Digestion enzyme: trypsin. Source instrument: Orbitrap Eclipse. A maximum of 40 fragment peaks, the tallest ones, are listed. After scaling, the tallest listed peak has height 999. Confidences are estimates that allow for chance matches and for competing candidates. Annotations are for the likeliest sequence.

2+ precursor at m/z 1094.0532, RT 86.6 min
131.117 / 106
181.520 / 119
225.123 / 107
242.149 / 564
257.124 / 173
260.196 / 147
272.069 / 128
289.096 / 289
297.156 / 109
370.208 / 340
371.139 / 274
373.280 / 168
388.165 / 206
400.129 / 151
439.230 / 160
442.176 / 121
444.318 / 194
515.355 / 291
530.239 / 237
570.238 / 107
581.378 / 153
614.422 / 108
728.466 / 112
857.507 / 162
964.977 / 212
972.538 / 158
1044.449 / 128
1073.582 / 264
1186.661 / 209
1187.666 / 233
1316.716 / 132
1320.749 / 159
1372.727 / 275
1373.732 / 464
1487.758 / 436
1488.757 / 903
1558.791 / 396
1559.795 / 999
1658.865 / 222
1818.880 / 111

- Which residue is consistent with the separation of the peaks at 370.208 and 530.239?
  Measured gap 160.031 versus residue mass 160.031: a match to cysteine (C) with carbamidomethylation.

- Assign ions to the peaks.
  225.123: b2-NH3, 242.149: b2, 257.124: int(QQ), 260.196: y2, 289.096: int(QC[Carbamidomethyl]), 370.208: b3, 373.280: y3, 388.165: int(QC[Carbamidomethyl]V), 444.318: y4, 515.355: y5, 530.239: b4, 614.422: y6, 728.466: y7, 857.507: y8, 972.538: y9, 1073.582: y10, 1186.661: y11, 1187.666: y11 isotope, 1372.727: y13, 1487.758: y14, 1558.791: y15

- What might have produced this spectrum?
  1. LQQC[Carbamidomethyl]VADGELTDENVAALLK | 99%

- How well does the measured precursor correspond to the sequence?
  The m/z should be 1094.0517 in theory, so the error is +1.3 ppm.

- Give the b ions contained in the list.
  b2, b3 and b4.

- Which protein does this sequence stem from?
  Protein TIC110, chloroplastic (TIC110, O24303, Pisum sativum), residues 504 to 523 (other genes whose proteins hold it: 1).

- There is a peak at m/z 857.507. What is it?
  Assignment for m/z 857.507: y8, i.e. the last 8 residues (ENVAALLK), charge 1+.